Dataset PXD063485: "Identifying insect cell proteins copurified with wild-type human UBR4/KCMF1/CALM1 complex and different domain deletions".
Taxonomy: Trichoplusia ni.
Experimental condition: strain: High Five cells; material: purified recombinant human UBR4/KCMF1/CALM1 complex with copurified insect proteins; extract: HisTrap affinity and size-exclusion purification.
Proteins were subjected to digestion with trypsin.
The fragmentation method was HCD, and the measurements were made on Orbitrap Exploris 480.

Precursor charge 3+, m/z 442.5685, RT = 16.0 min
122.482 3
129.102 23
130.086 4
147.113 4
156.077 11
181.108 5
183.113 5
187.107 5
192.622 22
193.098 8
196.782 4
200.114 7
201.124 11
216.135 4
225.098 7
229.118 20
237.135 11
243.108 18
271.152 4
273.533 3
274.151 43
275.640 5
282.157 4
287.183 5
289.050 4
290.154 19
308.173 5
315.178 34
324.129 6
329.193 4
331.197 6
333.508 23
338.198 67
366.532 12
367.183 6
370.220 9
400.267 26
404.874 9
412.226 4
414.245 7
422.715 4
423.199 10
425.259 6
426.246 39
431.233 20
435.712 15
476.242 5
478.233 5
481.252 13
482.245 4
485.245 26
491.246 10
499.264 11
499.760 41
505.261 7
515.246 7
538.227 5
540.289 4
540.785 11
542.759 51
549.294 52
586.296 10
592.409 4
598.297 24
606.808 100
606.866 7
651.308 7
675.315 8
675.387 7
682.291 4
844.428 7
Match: IDVHADSRREK, probability 0.99
Mods: none
Calculated mass: 1324.6848 Da
Intensity explained: 50%
Observed mass: 1324.684 Da
Explained peaks: y10++ (606.808) | y5++ (338.198) | y9++ (549.294) | y8++ (499.760) | y10-NH3++ (598.297) | y1-H2O+ (129.102) | y8+++ (333.508) | y7++ (431.233) | b2+ (229.118) | y9+++ (366.532) | a2+ (201.124) | y9-NH3++ (540.785) | int VH (237.135) | y8-NH3++ (491.246) | int DVHA (423.199) | y10+++ (404.874) | y5+ (675.387) | b6+ (651.308) | y7-NH3+ (844.428) | y3-H2O+ (414.245) | int HAD (324.129) | int VHA (308.173) | y1-NH3+ (130.086) | y9-H2O++ (540.289) | y7-NH3++ (422.715) | y5-H2O++ (329.193) | y1+ (147.113)